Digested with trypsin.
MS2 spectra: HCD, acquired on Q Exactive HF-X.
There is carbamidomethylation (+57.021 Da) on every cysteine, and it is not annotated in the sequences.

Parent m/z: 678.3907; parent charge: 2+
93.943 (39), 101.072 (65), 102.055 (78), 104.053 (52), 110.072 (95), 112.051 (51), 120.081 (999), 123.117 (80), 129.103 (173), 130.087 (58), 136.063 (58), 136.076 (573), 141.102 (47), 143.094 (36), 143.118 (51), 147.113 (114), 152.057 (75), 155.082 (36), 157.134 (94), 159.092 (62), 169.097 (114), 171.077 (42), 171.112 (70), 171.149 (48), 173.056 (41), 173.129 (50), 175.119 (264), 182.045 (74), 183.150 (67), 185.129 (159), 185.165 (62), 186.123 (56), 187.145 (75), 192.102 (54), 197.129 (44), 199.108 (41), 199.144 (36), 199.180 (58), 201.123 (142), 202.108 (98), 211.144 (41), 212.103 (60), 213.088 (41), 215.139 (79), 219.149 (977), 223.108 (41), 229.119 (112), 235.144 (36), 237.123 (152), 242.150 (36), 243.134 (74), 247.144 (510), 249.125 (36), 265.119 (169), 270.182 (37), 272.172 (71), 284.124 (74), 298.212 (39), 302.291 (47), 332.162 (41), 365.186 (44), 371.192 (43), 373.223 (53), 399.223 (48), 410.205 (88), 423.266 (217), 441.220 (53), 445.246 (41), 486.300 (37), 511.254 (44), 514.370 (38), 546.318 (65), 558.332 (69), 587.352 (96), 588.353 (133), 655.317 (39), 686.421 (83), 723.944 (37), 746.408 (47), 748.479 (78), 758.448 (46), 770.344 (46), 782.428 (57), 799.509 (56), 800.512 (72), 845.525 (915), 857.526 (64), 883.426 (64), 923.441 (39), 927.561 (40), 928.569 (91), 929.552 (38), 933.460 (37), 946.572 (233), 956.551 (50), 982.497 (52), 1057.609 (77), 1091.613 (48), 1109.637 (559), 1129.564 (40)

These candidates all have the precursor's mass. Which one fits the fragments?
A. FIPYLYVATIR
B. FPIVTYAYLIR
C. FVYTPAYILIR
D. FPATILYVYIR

C, that is, FVYTPAYILIR.

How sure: 99%
Assignments: 120.08 imm. F, 136.08 imm. Y, 141.10 internal PA-CO, 169.10 internal PA, 171.11 internal TP-CO, 175.12 y1, 199.11 internal TP, 219.15 a2, 237.12 internal YT-CO, 247.14 b2, 265.12 internal YT, 332.16 internal PAY, 410.21 b3, 423.27 y7^2+, 445.25 internal PAYI, 511.25 b4, 514.37 y4, 546.32 y9-H2O^2+, 558.33 internal PAYIL, 748.48 y6, 845.53 y7, 928.57 y8-H2O, 929.55 y8-NH3, 946.57 y8, 1109.64 y9